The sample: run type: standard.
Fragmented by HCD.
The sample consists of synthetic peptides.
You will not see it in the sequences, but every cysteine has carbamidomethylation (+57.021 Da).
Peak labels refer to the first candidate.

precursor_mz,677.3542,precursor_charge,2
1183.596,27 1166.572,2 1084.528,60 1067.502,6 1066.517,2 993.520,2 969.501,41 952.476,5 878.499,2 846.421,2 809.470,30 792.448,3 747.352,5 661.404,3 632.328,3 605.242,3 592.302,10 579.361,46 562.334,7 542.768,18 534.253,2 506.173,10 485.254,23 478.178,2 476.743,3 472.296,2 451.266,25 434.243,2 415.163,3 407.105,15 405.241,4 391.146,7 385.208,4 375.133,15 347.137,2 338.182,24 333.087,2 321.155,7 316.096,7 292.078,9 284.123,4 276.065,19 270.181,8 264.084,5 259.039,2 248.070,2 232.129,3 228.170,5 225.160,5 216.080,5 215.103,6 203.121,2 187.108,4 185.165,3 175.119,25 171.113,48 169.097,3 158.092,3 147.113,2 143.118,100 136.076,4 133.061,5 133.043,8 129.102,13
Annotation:
mz,ion
133.043,imm(C(cam))
136.076,imm(Y)
143.118,a2
158.092,y1-NH3
171.113,b2
175.119,y1
187.108,VD-CO internal
215.103,VD internal
228.170,VK internal
248.070,DC-CO internal
264.084,CM-CO internal
270.181,b3
276.065,DC internal
292.078,CM internal
321.155,y2-NH3
338.182,y2
375.133,VDC internal
385.208,b4
391.146,CMV internal
405.241,y6^2+
407.105,DCM internal
434.243,y3-NH3
451.266,y3
472.296,MVKI internal
476.743,y7-NH3^2+
485.254,y7^2+
506.173,VDCM internal
534.253,y8-NH3^2+
542.768,y8^2+
562.334,y4-NH3
579.361,y4
592.302,y9^2+
661.404,y5-NH3
792.448,y6-NH3
809.470,y6
952.476,y7-NH3
969.501,y7
1066.517,y8-H2O
1067.502,y8-NH3
1084.528,y8
1166.572,y9-NH3
1183.596,y9
Interpretation: GIVDCMVKIYR
Probability correct: 99%
Could also be: -
Modified residues: only the fixed ones
Molecular formula: C59H100N16O16S2
Calculated monoisotopic mass: 1352.6945 Da
Backbone bonds with an ion: 8 of 10
Neutral mass: 1352.694 Da
Stretches of unproven order: G1-I2, M6-V7